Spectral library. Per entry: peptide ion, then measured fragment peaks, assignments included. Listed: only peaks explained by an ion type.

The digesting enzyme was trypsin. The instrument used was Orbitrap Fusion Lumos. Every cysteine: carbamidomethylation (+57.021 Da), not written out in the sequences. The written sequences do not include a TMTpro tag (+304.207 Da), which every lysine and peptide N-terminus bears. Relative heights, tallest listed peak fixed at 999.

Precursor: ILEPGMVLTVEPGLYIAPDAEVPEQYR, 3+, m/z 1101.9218
155.082/92 <int PG>
268.165/194 <int PGL>
418.298/188 <b(1)>
431.228/241 <int PGLY>
466.239/145 <y(3)>
531.382/165 <b(2)>
544.313/98 <int PGLYI>
615.349/103 <int PGLYIA>
660.425/999 <b(3)>
675.307/91 <y(5)-NH3>
692.335/506 <y(5)>
791.401/157 <y(6)>
814.500/492 <b(5)>
917.545/82 <a(6)>
945.539/739 <b(6)>
991.481/369 <y(8)>
1044.608/374 <b(7)>
1157.689/209 <b(8)>
1203.563/748 <y(10)>
1240.734/88 <b(9)-H2O>
1258.736/105 <b(9)>
1274.600/391 <y(11)>
1339.802/84 <b(10)-H2O>
1387.690/198 <y(12)>
1486.846/247 <b(11)>
1550.750/157 <y(13)>
1817.903/250 <y(16)>
1818.910/335 <y(16) 13C>
Reliability: 0.99

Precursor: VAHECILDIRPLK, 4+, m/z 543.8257
110.071/315 <Imm-H>
305.213/275 <intact tag>
306.693/148 <b(3)²⁺>
371.215/222 <b(4)²⁺>
451.229/272 <b(5)²⁺>
451.320/999 <y(1)>
465.823/492 <y(5)²⁺>
475.319/478 <b(2)>
636.422/125 <y(8)²⁺>
661.458/216 <y(3)>
Reliability: 0.99

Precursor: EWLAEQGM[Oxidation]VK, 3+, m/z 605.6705
201.087/85 <int AE>
205.064/70 <int GM[Oxidation]>
305.214/75 <intact tag>
434.256/320 <b(1)>
451.319/999 <y(1)>
550.388/523 <y(2)>
592.342/84 <a(2)>
620.335/647 <b(2)>
633.426/78 <y(3)-CH4SO>
690.445/242 <y(4)-CH4SO>
697.423/55 <y(3)>
705.425/106 <a(3)>
733.419/725 <b(3)>
754.443/161 <y(4)>
776.461/41 <a(4)>
804.456/557 <b(4)>
905.503/49 <a(5)>
933.498/257 <b(5)>
1061.557/48 <b(6)>
1118.575/44 <b(7)>
Reliability: 0.99

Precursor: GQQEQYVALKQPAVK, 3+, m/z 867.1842
305.215/180 <intact tag>
451.319/397 <y(1)>
639.920/190 <y(6)²⁺>
718.477/999 <y(4)>
747.391/166 <b(4)>
846.530/203 <y(5)>
861.511/293 <prec-NH3³⁺>
875.458/244 <b(5)>
877.508/435 <b(10)²⁺>
941.537/616 <b(11)²⁺>
1038.515/217 <b(6)>
1137.590/231 <b(7)>
1208.625/313 <b(8)>
Reliability: 0.99

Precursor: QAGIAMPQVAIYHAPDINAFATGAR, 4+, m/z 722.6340
110.071/285 <Imm-H>
226.118/335 <int PQ>
303.177/212 <y(3)>
305.214/137 <intact tag>
325.186/211 <int PQV>
372.166/125 <int YHA>
396.224/275 <int PQVA>
433.272/347 <b(1)>
475.261/138 <y(5)>
561.330/999 <b(3)>
622.330/211 <y(6)>
646.419/201 <a(4)>
674.415/597 <b(4)>
745.452/898 <b(5)>
876.491/291 <b(6)>
920.493/221 <y(9)>
1132.571/635 <y(11)>
1203.601/380 <y(12)>
1340.676/251 <y(13)>
Reliability: 0.99